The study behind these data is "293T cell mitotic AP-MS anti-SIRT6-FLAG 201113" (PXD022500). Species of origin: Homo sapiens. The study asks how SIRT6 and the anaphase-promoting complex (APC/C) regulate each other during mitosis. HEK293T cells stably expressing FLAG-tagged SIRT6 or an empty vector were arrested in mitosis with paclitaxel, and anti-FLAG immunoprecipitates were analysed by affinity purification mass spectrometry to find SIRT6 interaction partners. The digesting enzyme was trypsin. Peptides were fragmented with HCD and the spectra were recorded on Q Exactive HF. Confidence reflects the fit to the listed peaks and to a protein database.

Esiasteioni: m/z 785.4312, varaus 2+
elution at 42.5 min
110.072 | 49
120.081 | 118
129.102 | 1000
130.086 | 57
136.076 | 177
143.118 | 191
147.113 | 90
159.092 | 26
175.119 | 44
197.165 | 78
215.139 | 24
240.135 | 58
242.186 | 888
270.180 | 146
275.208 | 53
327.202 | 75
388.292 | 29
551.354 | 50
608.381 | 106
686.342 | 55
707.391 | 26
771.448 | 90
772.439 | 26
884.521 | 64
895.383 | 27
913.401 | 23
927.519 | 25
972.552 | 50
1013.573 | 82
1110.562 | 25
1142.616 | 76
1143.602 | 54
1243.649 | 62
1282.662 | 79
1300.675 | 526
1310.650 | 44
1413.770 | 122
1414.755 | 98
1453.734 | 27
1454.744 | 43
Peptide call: [Carbamidomethyl]-VLGTEELYGYLKK
Match confidence: fairly confident
Competing matches: -
Modifications: carbamidomethylation on the N-terminus; Formula: C73H116N16O22; Monoisotopic mass: 1568.8450 Da; Intensity explained: 79%; Cleavages seen: 12 of 12; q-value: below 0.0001; Protein match: Casein kinase II subunit alpha' (CSNK2A2, P19784); Location: 249-261; Organism: Homo sapiens; Precursor neutral mass: 1568.848 Da
Explained peaks: 129.102 (a1), 242.186 (a2), 1300.675 (y11), 136.076 (Imm-Y), 270.180 (b2), 1413.770 (y12), 608.381 (y5), 771.448 (y6), 147.113 (y1), 1013.573 (y8), 1282.662 (y11-H2O), 1142.616 (y9), 327.202 (b3), 884.521 (y7), 1243.649 (y10), 130.086 (y1-NH3), 686.342 (b6), 275.208 (y2), 551.354 (y4), 388.292 (y3), 707.391 (y12++)